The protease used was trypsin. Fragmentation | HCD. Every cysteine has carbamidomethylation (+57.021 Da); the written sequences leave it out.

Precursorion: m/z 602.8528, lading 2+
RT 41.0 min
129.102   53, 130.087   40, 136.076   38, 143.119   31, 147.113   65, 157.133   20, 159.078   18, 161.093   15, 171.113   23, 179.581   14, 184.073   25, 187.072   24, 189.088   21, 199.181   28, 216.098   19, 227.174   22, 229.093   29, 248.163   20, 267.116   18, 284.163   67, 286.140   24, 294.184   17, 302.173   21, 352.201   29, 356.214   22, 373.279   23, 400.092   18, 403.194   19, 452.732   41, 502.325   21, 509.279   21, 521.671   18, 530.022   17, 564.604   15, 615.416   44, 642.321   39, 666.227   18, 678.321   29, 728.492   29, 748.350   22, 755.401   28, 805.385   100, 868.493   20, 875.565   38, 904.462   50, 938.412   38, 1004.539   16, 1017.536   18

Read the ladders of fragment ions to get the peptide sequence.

With m/z 602.8528 and charge 2+, the precursor has a neutral mass of 1203.691 Da.

The y series goes from the C-terminus, and its starting value is water plus a proton (19.018):
y1 147.113: +128.095 = K
y3 373.279: +226.166 = tentatively L/I + L/I
y4 502.325: +129.046 = E
y5 615.416: +113.091 = L/I
y6 728.492: +113.076 = L/I
y7 875.565: +147.073 = F
Between the last y ion and the whole peptide (MH+): 329.13 = an open gap

The steps fix <329.13>FLLE<226.166>K, where a mass stands for residues that they leave open. Any L could be I.

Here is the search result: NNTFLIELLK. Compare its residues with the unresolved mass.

NNT weighs 329.134, for the gap of 329.13.
LL weighs 226.168, for the gap of 226.166.
The whole peptide comes to 1203.686 Da, against 1203.691 measured.

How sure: 0.99
Annotated peaks: 129.102 = y1-H2O, 130.087 = y1-NH3, 147.113 = y1, 229.093 = b2, 373.279 = y3, 502.325 = y4, 615.416 = y5, 728.492 = y6, 875.565 = y7